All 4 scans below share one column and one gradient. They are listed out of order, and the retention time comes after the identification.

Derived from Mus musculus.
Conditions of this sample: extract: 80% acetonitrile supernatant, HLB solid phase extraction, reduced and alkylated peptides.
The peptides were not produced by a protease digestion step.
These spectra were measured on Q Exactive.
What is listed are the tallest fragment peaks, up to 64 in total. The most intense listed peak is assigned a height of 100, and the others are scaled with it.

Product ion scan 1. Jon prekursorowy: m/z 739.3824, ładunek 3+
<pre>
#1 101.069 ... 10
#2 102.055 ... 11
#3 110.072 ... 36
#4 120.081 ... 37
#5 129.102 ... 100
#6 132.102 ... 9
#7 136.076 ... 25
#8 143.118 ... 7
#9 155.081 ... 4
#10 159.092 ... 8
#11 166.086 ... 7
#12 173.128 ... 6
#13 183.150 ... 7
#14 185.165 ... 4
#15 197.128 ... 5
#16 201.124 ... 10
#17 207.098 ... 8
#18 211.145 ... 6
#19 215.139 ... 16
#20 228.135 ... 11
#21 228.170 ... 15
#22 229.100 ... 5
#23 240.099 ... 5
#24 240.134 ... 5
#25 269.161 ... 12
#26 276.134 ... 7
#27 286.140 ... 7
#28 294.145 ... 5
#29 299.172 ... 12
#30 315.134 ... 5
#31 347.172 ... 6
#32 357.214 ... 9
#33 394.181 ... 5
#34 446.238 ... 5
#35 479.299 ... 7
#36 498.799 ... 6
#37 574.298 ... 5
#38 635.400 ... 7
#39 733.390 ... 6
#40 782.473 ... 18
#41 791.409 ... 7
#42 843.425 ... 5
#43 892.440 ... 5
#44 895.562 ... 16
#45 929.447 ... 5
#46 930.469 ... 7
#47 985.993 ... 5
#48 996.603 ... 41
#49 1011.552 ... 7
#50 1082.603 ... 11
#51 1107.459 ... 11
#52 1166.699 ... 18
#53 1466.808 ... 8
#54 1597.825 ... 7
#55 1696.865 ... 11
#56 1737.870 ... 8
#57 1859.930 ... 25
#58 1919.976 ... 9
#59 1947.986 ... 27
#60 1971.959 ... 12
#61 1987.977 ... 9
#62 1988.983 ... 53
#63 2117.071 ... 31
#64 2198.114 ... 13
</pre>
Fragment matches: y1 132.102; y2 269.161; y4 479.299; y5 635.400; y6 782.473; y7 895.562; y8 996.603; y8++ 498.799; y10 1166.699; y13 1466.808; y15 1696.865; y16 1859.930; y16++ 930.469; y17 1988.983; y18 2117.071; b2 228.170; b3 357.214; b10 1107.459; b17 1947.986; y17-NH3 1971.959; y17-H2O++ 985.993; b2-NH3 211.145; a17 1919.976; internal IT-H2O 197.128; internal IT 215.139; immonium E 102.055; immonium H 110.072; immonium F 120.081; immonium Y 136.076
Best match: VKEYDDNGEGITIFRPLHL [0.99]
tR = 55.5 min

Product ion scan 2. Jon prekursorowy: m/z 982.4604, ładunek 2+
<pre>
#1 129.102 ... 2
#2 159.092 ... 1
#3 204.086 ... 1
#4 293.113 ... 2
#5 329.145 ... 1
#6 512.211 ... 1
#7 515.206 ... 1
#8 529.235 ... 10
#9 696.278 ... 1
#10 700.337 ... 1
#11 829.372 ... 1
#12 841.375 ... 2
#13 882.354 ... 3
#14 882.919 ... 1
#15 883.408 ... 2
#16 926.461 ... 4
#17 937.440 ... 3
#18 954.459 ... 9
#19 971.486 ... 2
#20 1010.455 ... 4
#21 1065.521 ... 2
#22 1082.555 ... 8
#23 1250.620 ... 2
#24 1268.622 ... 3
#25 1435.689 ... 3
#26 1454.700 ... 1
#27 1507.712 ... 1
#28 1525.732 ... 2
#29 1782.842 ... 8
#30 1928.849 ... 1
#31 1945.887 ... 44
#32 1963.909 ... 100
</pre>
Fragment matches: y7 696.278; y8 882.354; y9 1010.455; y13 1435.689; b4 529.235; b7 841.375; b8 954.459; b9 1082.555; b10 1268.622; b12 1454.700; b13 1525.732; b16 1782.842; y2-H2O 293.113; b4-NH3 512.211; b8-NH3 937.440; b9-NH3 1065.521; b10-H2O 1250.620; b13-H2O 1507.712; b16-H2O++ 882.919; b16-NH3++ 883.408; a8 926.461; p 1963.909; internal EAGA 329.145; immonium W 159.092
Best match: QERDPTNIKWGEAGAEY [0.99]
tR = 43.2 min

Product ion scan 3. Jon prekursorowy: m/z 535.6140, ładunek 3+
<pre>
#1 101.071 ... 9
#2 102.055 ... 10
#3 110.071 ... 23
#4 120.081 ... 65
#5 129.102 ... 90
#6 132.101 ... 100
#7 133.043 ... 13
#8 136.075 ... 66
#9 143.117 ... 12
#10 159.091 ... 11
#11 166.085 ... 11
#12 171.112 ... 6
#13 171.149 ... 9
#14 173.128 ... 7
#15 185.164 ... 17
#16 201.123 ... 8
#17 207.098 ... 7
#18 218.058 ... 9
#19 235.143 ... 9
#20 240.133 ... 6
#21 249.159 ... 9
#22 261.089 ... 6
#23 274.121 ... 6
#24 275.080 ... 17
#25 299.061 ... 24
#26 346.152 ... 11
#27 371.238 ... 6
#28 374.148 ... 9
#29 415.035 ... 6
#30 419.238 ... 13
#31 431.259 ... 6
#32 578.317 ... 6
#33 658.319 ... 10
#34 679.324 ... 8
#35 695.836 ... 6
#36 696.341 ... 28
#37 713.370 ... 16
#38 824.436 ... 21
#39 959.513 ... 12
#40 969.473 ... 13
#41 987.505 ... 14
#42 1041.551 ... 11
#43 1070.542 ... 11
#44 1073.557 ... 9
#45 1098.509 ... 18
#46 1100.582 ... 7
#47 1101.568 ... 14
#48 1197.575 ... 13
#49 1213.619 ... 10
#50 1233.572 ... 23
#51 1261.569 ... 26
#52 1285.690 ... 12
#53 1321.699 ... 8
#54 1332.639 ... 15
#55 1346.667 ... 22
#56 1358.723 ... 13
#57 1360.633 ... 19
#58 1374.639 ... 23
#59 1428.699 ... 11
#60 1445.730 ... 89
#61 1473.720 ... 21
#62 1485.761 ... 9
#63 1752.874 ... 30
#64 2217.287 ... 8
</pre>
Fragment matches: y1 132.101; b3 419.238; b5 696.341; b6 824.436; b7 987.505; b8 1100.582; b12 1473.720; a2 235.143; a12 1445.730; internal C[+57.0215]GG 275.080; internal C[+57.0215]GGV 374.148; immonium C(cam) 133.043; immonium Y 136.075
Best match: VYRYNKYIC[+57.0215]GGVL [0.99]
tR = 43.7 min

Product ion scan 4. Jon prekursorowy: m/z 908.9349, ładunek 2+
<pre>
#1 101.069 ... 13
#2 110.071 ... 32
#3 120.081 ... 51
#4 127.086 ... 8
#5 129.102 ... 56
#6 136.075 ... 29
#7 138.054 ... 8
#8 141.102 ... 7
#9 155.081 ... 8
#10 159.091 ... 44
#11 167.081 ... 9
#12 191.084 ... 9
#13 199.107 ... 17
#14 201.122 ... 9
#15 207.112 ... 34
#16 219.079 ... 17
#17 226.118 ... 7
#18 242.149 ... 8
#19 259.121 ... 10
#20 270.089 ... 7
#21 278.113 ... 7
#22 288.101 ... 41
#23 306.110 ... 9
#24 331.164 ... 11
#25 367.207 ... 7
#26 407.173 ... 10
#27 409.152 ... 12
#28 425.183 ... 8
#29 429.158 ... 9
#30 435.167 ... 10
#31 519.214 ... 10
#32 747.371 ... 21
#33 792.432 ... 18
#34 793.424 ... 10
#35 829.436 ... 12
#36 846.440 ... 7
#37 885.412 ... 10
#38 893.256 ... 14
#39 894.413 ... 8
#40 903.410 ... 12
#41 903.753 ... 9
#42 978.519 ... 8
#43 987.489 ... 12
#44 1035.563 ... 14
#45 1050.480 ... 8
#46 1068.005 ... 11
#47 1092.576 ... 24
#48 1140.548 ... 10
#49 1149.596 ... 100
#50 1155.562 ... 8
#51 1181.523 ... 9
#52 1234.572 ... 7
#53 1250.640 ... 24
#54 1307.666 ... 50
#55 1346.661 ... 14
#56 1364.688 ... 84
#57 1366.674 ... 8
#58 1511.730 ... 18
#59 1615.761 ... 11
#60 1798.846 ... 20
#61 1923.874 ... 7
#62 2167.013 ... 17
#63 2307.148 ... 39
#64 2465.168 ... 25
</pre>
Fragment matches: y8 792.432; y10 978.519; y11 1035.563; y12 1092.576; y13 1149.596; y14 1250.640; y15 1307.666; y16 1364.688; b2 219.079; b3 306.110; b13 1181.523; y16-H2O 1346.661; y17-H2O++ 747.371; b3-H2O 288.101; b4-H2O 435.167; a2 191.084; a3 278.113; immonium F 120.081
Best match: MSSFGGTGGGSVRIGSGGVF [0.99]
tR = 53.9 min